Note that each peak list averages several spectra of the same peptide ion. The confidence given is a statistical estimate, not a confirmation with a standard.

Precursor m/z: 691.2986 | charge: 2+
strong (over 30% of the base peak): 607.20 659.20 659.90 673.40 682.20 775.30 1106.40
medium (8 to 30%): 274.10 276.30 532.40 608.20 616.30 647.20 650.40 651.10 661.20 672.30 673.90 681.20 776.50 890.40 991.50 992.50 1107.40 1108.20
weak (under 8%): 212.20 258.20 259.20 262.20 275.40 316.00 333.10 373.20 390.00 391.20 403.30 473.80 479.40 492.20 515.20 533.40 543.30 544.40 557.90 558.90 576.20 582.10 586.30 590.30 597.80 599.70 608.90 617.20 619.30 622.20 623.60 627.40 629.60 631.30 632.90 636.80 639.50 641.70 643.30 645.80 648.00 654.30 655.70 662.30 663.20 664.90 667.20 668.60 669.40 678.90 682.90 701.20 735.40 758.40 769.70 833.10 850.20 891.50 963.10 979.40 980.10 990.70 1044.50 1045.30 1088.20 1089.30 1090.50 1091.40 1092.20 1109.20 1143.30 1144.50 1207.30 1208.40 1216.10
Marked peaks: 274.10 = y2, 403.30 = y3, 532.40 = y4, 661.20 = y5, 775.30 = y6, 890.40 = y7, 991.50 = y8, 1106.40 = y9, 276.30 = b2, 391.20 = b3, 607.20 = b5, 850.20 = b7, 979.40 = b8, 1207.30 = b10, 643.30 = y5-H2O, 373.20 = b3-H2O, 590.30 = b5-NH3, 682.20 = precursor-H2O++, 533.40 = y4 13C, 608.20 = b5 13C, 662.30 = y5 13C, 891.50 = y7 13C, 992.50 = y8 13C, 1107.40 = y9 13C
Rank 1: M[Oxidation]KDTDNEEEVR
ID confidence: 99%
Monoisotopic mass: 1380.5827 Da | Intensity explained: 39% | Taxon: Schizosaccharomyces pombe

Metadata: The sample is from Schizosaccharomyces pombe. Spectra were acquired by CID fragmentation. Fragments were measured at unit resolution, so match them within 0.5 m/z.